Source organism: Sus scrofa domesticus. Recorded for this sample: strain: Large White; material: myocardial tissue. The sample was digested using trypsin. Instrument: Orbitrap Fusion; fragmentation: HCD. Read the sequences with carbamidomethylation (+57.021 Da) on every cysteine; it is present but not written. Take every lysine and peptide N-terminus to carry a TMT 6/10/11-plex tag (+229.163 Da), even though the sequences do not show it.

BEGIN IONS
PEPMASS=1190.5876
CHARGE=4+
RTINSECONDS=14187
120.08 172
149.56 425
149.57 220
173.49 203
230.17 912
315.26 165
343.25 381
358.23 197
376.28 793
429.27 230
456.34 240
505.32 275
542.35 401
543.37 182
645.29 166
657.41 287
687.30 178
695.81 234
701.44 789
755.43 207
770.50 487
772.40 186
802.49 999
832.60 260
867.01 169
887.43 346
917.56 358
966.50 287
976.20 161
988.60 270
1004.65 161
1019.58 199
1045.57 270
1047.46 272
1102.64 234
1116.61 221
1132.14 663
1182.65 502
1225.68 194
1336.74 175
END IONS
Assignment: QAIDDDCNQTGQMTAGFLDWPQGTFASQVTLEGDKVK
ID confidence: 0.90
Theoretical neutral mass: 4758.3514 Da
Precursor error: -6.3 ppm
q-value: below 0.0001
Species: Sus scrofa
Measured neutral mass: 4758.321 Da
Assignments: 230.17 (intact tag), 376.28 (y1), 1132.14 (y17++), 542.35 (b3), 887.43 (b6), 1047.46 (b7), 832.60 (y3), 429.27 (b2), 1019.58 (y15++), 358.23 (b1), 772.40 (b5), 120.08 (imm(F)), 867.01 (y12++), 1004.65 (y5)
Another precursor seems to contribute: LLSNLFANYAGADTPVEK (2+), giving 456.34 (b2), 505.32 (y2), 543.37 (b3), 657.41 (b4), 701.44 (y4), 770.50 (b5), 802.49 (y5), 917.56 (b6), 988.60 (b7), 1045.57 (y8), 1102.64 (b8), 1116.61 (y9), 1336.74 (b10)